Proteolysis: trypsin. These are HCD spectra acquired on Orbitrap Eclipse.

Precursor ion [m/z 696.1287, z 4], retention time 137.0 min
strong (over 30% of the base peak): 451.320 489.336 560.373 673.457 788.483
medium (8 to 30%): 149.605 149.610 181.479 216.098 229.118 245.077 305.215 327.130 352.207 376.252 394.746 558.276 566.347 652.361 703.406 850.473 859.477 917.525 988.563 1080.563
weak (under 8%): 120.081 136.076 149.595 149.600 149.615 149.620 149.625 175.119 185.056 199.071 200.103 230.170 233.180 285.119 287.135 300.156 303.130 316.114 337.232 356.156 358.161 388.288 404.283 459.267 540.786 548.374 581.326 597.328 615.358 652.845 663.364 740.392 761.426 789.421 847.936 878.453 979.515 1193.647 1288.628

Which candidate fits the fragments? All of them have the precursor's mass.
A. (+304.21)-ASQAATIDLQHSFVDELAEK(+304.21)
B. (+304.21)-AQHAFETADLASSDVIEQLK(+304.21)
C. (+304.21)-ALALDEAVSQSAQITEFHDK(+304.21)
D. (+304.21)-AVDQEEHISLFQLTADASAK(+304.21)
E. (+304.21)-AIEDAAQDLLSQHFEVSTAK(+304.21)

The peptide is (+304.21)-ALALDEAVSQSAQITEFHDK(+304.21) (C). Matching b and y ions: 2 for A, 3 for B, 19 for C, 2 for D and 3 for E.

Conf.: very high, 99%
Fragment assignments: 451.32 [y1+], 566.35 [y2+], 703.41 [y3+], 352.21 [y3++], 850.47 [y4+], 979.52 [y5+], 1080.56 [y6+], 540.79 [y6++], 1193.65 [y7+], 597.33 [y7++], 740.39 [y10++], 847.94 [y12++], 376.25 [b1+], 489.34 [b2+], 560.37 [b3+], 673.46 [b4+], 788.48 [b5+], 917.53 [b6+], 988.56 [b7+], 652.85 [y8-NH3++], 200.10 [int AQ], 216.10 [int SQ], 229.12 [int LD], 245.08 [int DE], 285.12 [int SQS-H2O], 287.14 [int QSA], 300.16 [int ALD], 303.13 [int SQS], 316.11 [int DEA], 358.16 [int LDE], 120.08 [Imm-F], 305.22 [cleaved tag]